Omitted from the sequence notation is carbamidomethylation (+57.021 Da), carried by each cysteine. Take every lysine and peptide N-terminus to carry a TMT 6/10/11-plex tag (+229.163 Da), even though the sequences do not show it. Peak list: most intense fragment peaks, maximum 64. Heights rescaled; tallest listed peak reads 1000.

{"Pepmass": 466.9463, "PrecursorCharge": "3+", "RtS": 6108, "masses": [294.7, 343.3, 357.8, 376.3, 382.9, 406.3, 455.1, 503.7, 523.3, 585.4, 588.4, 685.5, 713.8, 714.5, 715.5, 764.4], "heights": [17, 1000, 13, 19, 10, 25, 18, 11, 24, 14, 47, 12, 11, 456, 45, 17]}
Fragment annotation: 343.3 (b1 or y4^2); 406.3 (b5^2); 585.4 (b3); 588.4 (y3); 685.5 (y4); 714.5 (b4); 715.5 (b4 13C)
Possible peptides:
* IELEPPDK (very strong, 99%)
Modified residues: only the fixed ones; Calculated mass: 1397.8172 Da; Error: -0.1 ppm; Intensity explained: 92%; Cleavages seen: 3 of 7; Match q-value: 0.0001; Organism: Homo sapiens; Neutral mass: 1397.817 Da; Residues the ladder does not order: I1-L3, P6-K8

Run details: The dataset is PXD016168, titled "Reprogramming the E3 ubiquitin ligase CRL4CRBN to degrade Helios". The sample derives from Homo sapiens. The sample: run type: fraction series; strain: Jurkat; material: cells; health: T-cell acute lymphoblastic leukemia cell line; time: 4 hours; tmt channels: vehicle (DMSO) x3, ALV1 1 µM, ALV2 1 µM; fraction: 19. Protease: trypsin. Instrument = Orbitrap Fusion Lumos; fragmentation = CID. Fragment tolerance: 0.5 m/z.